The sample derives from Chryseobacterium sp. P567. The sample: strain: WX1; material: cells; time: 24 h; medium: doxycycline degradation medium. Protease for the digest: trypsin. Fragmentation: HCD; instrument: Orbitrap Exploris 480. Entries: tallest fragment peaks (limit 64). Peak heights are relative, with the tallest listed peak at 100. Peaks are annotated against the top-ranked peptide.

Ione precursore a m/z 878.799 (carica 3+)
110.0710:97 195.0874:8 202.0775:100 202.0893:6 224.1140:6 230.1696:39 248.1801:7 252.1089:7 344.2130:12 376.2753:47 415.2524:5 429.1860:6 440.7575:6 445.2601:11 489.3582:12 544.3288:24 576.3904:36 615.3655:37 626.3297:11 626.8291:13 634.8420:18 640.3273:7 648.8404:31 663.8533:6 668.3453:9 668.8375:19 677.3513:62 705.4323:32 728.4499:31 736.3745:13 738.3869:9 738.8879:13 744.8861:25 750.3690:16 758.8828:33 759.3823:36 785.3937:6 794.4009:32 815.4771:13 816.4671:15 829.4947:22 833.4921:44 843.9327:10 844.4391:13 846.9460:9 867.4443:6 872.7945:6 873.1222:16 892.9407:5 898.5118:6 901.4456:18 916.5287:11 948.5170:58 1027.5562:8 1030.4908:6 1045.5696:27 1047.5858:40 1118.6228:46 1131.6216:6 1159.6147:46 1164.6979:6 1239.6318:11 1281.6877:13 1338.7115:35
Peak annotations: 376.2753 (y1 +K(tmt)), 489.3582 (y2 +L), 576.3904 (y3 +S), 705.4323 (y4 +E), 833.4921 (y5 +Q), 948.5170 (y6 +D), 1047.5858 (y7 +V), 1118.6228 (y8 +A), 1281.6877 (y9 +Y), 1338.7115 (y10 +G), 738.3869 (y11^2 +H), 344.2130 (b1 +(tmt)-N), 445.2601 (b2 +T), 544.3288 (b3 +V), 615.3655 (b4 +A), 728.4499 (b5 +I), 829.4947 (b6 +T), 916.5287 (b7 +S), 1045.5696 (b8 +Q(deam)), 1159.6147 (b9 +N), 648.8404 (b10^2 +H), 677.3513 (b11^2 +G), 758.8828 (b12^2 +Y), 794.4009 (b13^2 +A), 843.9327 (b14^2 +V), 901.4456 (b15^2 +D), 815.4771 (y5-18), 816.4671 (y5-17), 898.5118 (b7-18), 1027.5562 (b8-18), 640.3273 (b10-17^2), 668.3453 (b11-18^2), 668.8375 (b11-17^2), 750.3690 (b12-17^2), 785.3937 (b13-18^2), 892.9407 (b15-17^2), 1131.6216 (a9), 872.7945 (p-18^3), 873.1222 (p-17^3), 195.0874 (int. HG), 224.1140 (int. NH-28), 252.1089 (int. NH), 429.1860 (int. HGYA), 110.0710 (imm H), 230.1696 (tag ion), 738.8879 (y11^2+i), 759.3823 (b12^2+i), 844.4391 (b14^2+i)
Candidates:
1. (tmt)-NTVAITSQ(deam)NHGYAVDQESLK(tmt): 90%
2. (tmt)-NTVAITSQN(deam)HGYAVDQESLK(tmt): 5%
Monoisotopic mass: 2633.3703 Da
Share of listed intensity explained: 82%
Backbone bonds with an ion: 19 of 19
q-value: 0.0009
Source protein: Carbamoyl phosphate synthase small chain (carA, A0A411DL19)
Residues the ladder does not order: none